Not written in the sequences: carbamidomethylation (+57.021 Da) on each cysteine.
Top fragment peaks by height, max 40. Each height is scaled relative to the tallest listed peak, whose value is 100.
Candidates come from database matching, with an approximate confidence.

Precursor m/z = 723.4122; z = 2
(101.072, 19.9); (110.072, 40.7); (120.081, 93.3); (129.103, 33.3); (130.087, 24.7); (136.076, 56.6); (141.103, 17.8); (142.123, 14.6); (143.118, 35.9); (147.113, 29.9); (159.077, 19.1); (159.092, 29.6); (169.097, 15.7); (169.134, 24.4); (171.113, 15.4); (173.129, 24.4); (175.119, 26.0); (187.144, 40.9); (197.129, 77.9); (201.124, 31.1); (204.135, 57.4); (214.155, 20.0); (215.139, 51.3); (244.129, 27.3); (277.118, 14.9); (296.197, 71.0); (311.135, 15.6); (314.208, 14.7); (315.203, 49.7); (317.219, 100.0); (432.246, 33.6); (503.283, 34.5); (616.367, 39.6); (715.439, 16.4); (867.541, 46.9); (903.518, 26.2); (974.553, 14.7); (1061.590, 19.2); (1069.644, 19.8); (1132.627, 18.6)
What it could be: unassigned

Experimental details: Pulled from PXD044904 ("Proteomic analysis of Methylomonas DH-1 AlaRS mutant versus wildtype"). The sample analysed here came from Methylomonas sp. Sample conditions: strain: DH-1; material: cells; medium: nitrate mineral salts medium with 20% methane. The digest was prepared with trypsin. Note that the data were acquired on Q Exactive Plus with HCD fragmentation.